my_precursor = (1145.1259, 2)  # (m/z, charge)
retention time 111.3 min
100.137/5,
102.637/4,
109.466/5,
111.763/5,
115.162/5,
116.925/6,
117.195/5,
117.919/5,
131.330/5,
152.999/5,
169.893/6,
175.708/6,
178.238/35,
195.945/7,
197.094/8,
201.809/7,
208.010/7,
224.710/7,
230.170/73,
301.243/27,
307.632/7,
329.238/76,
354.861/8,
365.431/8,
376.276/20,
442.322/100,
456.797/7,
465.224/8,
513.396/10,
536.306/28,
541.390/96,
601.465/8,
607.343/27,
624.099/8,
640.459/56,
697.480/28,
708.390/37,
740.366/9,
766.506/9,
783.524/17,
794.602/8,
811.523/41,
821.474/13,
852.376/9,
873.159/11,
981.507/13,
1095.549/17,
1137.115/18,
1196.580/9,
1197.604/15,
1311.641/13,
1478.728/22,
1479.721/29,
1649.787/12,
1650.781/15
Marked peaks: y1 at 376.276, y2 at 536.306, y3 at 607.343, y4 at 708.390, y5 at 821.474, y6 at 981.507, y7 at 1095.549, y11 at 1478.728, y13 at 1649.787, b1 at 329.238, b2 at 442.322, b3 at 541.390, b4 at 640.459, b5 at 697.480, b6 at 811.523, a1 at 301.243, a3 at 513.396, a6 at 783.524, whole tag at 230.170, y11 M+1 at 1479.721, y13 M+1 at 1650.781
Suggested sequence: (+229.16)-VIVVGNPANTNC(+57.02)LTAC(+57.02)K(+229.16) [0.99]
Theoretical neutral mass: 2288.2387 Da | Precursor error: -0.6 ppm | Cleavages seen: 13 of 16 | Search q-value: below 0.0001 | Organism: Felis catus

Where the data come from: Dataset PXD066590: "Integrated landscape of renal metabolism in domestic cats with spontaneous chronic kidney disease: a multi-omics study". The specimen is from Felis catus. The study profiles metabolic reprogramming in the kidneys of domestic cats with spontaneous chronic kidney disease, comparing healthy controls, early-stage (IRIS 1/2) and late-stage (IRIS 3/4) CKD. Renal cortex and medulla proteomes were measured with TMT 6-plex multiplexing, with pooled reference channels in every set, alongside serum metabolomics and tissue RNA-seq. Experimental condition: material: kidney cortex. Proteolysis: trypsin. For these measurements the instrument was Orbitrap Fusion Lumos.